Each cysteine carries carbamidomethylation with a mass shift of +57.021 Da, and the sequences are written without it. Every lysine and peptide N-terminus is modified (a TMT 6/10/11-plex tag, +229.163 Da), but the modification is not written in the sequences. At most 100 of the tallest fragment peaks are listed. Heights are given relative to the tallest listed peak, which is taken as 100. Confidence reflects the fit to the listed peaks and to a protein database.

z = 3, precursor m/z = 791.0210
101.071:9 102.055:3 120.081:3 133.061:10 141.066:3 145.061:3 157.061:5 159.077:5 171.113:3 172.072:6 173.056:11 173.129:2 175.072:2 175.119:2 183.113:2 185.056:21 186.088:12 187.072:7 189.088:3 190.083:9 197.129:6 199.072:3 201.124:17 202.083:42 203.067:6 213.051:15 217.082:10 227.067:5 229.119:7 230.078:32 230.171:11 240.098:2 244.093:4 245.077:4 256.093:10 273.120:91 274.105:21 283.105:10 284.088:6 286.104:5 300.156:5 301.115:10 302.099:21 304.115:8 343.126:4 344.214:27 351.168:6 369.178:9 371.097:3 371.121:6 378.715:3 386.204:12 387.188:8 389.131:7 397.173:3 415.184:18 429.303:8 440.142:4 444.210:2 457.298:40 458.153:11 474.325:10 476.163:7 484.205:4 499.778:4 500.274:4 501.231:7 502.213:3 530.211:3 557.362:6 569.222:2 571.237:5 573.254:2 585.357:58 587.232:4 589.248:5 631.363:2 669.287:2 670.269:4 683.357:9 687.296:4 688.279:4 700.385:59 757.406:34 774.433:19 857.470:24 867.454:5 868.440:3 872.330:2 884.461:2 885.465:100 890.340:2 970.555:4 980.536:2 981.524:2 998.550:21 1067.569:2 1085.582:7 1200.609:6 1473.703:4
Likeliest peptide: NLQDGQISDTGDLGEDIAS[Phospho]N
Assignment confidence: 80%
Alternative assignments: NLQDGQISDT[Phospho]GDLGEDIASN, 20%
From protein: Kinesin-like protein KIF21A (KIF21A, Q7Z4S6) | Protein's organism: Homo sapiens | Observed mass: 2370.041 Da
Peak labels (first sequence): 101.071 = Imm-Q | 102.055 = Imm-E | 133.061 = y1 | 141.066 = internal-TG-H2O | 145.061 = internal-DG-CO | 159.077 = internal-TG | 171.113 = internal-LG | 173.056 = internal-DG | 173.129 = internal-IS-CO | 175.072 = internal-SD-CO | 183.113 = internal-IS-H2O | 185.056 = internal-SD-H2O | 186.088 = internal-GQ | 187.072 = internal-GE | 189.088 = internal-DT-CO | 199.072 = internal-DT-H2O | 201.124 = internal-IS | 202.083 = y2-H3PO4 | 203.067 = internal-SD | 217.082 = internal-DT | 227.067 = internal-ED-H2O | 229.119 = internal-DL | 230.171 = tag ion | 244.093 = internal-QD | 245.077 = internal-ED | 256.093 = internal-DTG-H2O | 273.120 = y3-H3PO4 | 274.105 = internal-DTG | 284.088 = internal-GED-H2O | 286.104 = internal-SDT-H2O | 300.156 = internal-LGE | 301.115 = internal-QDG | 302.099 = internal-GED | 304.115 = internal-SDT | 344.214 = b1 | 371.097 = y3 | 386.204 = y4-H3PO4 | 387.188 = internal-TGDL | 389.131 = internal-DTGD | 415.184 = internal-DLGE | 429.303 = a2 | 444.210 = internal-QISD | 457.298 = b2 | 501.231 = y5-H3PO4 | 557.362 = a3 | 585.357 = b3 | 683.357 = b4-NH3 | 687.296 = y7-H3PO4 | 700.385 = b4 | 757.406 = b5 | 857.470 = a6 | 867.454 = b6-H2O | 868.440 = b6-NH3 | 885.465 = b6 | 970.555 = a7 | 980.536 = b7-H2O | 981.524 = b7-NH3 | 998.550 = b7 | 1067.569 = b8-H2O | 1085.582 = b8 | 1200.609 = b9 | 1473.703 = b12

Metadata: Source organism: Homo sapiens. Recorded for this sample: strain: iPSC line with NKX2-1 GFP and SFTPC tdTomato reporters; material: iPSC-derived alveolar epithelial type 2 cells; genotype: doxycycline-inducible KRAS G12D in AAVS1; extract: phosphopeptide enrichment; tmt mix: doxycycline vs vehicle. Cleaved with trypsin. Mass spectrometer: Q Exactive HF-X. These are deconvoluted peaks, so an ion of higher charge, the precursor included, can appear at its 1+ m/z.